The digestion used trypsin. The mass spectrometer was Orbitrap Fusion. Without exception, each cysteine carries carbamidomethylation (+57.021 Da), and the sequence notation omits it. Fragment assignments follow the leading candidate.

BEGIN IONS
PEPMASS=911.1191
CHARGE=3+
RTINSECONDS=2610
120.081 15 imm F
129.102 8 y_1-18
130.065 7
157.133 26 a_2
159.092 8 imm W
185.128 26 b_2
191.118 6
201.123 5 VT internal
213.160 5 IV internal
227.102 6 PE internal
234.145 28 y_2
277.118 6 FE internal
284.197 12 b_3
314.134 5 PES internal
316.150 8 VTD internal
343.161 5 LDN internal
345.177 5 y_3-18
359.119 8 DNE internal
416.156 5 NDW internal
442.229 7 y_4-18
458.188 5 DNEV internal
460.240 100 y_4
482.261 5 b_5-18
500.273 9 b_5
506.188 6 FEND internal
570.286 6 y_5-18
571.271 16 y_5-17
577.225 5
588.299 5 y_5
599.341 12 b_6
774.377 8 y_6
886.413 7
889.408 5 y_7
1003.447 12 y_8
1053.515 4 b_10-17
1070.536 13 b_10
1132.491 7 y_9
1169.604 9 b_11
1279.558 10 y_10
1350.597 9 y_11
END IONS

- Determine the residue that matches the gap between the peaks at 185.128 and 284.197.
  The gap amounts to 99.069; the matching residue is valine (V) at residue mass 99.068.

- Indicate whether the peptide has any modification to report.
  No, there is none to report.

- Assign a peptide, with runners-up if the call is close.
  AIVTDVLDNEVLVAFENDWQPESK (0.99)

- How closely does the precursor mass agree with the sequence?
  Against the calculated m/z of 911.1202, the error is -1.2 ppm.

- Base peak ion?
  The signal at m/z 460.240 is annotated y_4: the last 4 residues (PESK), charge 1+.